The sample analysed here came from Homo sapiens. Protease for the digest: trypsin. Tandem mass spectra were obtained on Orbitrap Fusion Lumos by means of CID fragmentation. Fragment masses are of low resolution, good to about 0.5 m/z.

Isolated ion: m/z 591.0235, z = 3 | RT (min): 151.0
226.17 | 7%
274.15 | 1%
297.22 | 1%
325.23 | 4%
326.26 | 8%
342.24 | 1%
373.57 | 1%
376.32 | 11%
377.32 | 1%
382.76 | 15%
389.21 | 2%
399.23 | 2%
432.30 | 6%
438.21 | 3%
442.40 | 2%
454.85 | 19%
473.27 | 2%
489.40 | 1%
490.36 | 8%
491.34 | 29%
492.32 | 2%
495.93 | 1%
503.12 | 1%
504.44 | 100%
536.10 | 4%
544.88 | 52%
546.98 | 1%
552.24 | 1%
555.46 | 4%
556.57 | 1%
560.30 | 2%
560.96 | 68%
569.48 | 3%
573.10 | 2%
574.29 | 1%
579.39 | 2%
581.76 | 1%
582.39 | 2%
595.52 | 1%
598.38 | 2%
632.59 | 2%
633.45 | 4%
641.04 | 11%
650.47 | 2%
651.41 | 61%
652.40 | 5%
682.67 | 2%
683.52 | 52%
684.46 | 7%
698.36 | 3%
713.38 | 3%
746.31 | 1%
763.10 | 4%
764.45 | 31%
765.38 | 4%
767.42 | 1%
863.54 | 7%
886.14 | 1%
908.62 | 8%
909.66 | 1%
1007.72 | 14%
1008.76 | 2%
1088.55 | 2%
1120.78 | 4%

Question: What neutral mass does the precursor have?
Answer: Result 1770.049 Da; calc: (m/z − 1.00728) × 3.

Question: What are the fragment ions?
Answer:
- 376.32: y1 +K(tmt)
- 491.34: y2 +D
- 651.41: y3 +C(cam)
- 326.26: y3²⁺
- 764.45: y4 +L
- 382.76: y4²⁺
- 863.54: y5 +V
- 432.30: y5²⁺
- 1088.55: y7 +PQ
- 544.88: y7²⁺
- 442.40: b2 +(tmt)-VL
- 555.46: b3 +L
- 683.52: b4 +Q
- 908.62: b6 +PQ
- 454.85: b6²⁺
- 1007.72: b7 +V
- 504.44: b7²⁺
- 1120.78: b8 +L
- 560.96: b8²⁺
- 641.04: b9²⁺ +C(cam)
- 698.36: b10²⁺ +D
- 633.45: y3-H2O
- 377.32: y1 13C
- 492.32: y2 13C
- 556.57: b3 13C
- 652.40: y3 13C
- 684.46: b4 13C
- 765.38: y4 13C
- 909.66: b6 13C
- 1008.76: b7 13C

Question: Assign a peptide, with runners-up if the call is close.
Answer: (tmt)-VLLQPQVLC(cam)DK(tmt)
Certainty: 99%